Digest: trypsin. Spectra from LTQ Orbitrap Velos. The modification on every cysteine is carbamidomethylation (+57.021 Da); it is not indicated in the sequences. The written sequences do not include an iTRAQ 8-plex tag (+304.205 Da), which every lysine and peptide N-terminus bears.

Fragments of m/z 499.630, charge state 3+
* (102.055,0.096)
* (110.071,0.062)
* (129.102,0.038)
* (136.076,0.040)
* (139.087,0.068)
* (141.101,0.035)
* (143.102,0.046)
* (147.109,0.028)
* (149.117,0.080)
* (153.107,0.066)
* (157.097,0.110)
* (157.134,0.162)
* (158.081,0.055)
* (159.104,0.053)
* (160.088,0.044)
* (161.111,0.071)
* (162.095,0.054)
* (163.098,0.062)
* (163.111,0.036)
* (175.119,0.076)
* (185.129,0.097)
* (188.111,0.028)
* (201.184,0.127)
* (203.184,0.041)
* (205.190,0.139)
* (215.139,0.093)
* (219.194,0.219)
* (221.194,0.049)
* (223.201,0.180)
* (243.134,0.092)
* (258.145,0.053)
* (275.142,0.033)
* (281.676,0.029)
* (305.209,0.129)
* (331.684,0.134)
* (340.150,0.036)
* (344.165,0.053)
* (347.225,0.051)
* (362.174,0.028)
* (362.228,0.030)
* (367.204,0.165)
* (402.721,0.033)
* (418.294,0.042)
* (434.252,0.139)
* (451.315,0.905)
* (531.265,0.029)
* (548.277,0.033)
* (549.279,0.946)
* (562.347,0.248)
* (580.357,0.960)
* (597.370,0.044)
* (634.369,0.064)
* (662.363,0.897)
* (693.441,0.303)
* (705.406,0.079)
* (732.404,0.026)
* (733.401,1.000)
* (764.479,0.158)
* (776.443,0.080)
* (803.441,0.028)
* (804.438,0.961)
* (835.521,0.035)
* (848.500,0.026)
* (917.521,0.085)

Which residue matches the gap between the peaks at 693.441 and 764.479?
For a gap of 71.038, the match is alanine (A), with residue mass 71.037.

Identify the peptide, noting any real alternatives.
EDLAALEK
ID confidence: 0.99
Alternative assignments: none

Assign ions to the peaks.
mz,ion
733.40,b4
804.44,b5
580.36,y2
549.28,b2
451.32,y1
662.36,b3
693.44,y3
562.35,y2-H2O
157.13,internal LA-CO
764.48,y4
434.25,b1
305.21,intact tag
185.13,internal LA
102.06,imm. E
215.14,internal LE-CO
243.13,internal LE
917.52,b6
776.44,a5
705.41,a4
634.37,a3
347.23,y3^2+
835.52,y5
531.27,b2-H2O
281.68,y2-H2O^2+

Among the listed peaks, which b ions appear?
b1, b2, b3, b4, b5 and b6.